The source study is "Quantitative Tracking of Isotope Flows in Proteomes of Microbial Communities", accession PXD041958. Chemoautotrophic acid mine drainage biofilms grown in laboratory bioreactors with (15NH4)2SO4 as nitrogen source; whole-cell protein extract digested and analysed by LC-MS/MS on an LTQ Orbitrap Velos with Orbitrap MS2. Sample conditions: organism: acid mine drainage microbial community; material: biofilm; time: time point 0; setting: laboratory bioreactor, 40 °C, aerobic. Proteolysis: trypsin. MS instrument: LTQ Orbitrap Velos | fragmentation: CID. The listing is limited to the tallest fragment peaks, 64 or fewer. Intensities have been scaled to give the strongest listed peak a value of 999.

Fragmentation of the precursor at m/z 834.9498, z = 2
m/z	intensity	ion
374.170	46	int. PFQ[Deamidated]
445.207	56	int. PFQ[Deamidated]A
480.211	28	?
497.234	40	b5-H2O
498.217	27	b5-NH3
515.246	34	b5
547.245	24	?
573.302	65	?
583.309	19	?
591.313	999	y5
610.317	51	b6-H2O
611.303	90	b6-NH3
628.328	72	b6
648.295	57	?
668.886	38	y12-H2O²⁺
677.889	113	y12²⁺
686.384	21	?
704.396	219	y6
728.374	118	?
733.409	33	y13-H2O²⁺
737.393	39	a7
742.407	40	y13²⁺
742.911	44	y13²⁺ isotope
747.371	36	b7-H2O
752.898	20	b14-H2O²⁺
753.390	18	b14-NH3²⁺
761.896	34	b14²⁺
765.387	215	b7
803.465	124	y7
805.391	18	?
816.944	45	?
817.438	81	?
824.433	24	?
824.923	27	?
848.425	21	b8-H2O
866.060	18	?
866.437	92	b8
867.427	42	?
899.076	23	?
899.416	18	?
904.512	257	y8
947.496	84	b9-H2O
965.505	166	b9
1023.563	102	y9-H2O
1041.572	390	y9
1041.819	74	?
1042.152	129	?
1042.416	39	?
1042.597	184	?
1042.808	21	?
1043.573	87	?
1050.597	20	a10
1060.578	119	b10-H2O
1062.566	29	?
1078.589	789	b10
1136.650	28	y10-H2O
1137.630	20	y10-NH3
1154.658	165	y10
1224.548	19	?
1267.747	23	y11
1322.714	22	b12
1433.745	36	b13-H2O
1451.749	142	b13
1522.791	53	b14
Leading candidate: ANESLLHTVIPFQ[Deamidated]AK (prob. 0.98)
Monoisotopic mass: 1667.8883 Da
Intensity explained: 80%
Backbone bonds with an ion: 12 of 14